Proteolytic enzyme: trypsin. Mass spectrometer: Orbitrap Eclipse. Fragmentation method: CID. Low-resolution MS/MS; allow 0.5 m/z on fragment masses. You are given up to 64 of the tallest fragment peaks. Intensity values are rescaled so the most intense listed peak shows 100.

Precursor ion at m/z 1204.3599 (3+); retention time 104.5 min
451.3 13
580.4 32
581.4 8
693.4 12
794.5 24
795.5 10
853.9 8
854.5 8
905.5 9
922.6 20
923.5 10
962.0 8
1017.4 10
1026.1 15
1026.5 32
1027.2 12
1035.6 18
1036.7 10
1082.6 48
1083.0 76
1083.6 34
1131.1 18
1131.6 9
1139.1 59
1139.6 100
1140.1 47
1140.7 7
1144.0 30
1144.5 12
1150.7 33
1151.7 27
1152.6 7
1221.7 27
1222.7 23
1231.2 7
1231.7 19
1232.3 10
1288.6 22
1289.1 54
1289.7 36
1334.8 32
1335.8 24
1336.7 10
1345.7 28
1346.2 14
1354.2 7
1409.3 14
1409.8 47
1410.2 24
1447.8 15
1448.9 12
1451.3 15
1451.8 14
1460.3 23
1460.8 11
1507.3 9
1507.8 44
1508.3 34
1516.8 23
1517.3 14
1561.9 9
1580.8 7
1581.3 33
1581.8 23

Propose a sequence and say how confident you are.
1. [+304.2071]-VSPK[+304.2071]DDIETINTELILADLQTIEK[+304.2071]	high

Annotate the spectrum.
451.3 [y1], 580.4 [y2], 693.4 [y3], 794.5 [y4], 922.6 [y5], 1035.6 [y6], 1150.7 [y7], 1221.7 [y8], 1334.8 [y9], 1447.8 [y10], 853.9 [b10^2+], 962.0 [b12^2+], 1026.5 [b13^2+], 1083.0 [b14^2+], 1139.6 [b15^2+], 1231.7 [b17^2+], 1289.1 [b18^2+], 1409.8 [b20^2+], 1460.3 [b21^2+], 1516.8 [b22^2+], 1581.3 [b23^2+], 905.5 [y5-NH3], 1345.7 [b7-H2O or b19^2+], 581.4 [y2 isotope], 795.5 [y4 isotope], 923.5 [y5 isotope], 1036.7 [y6 isotope], 1151.7 [y7 isotope], 1222.7 [y8 isotope], 1335.8 [y9 isotope], 1448.9 [y10 isotope]

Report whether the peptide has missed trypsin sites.
Number missed: 1, directly after K4.

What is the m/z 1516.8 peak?
The ion b22^2+ accounts for m/z 1516.8: the first 22 residues (VSPKDDIETINTELILADLQTI), charge 2+.

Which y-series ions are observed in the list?
y1, y2, y3, y4, y5, y6, y7, y8, y9 and y10.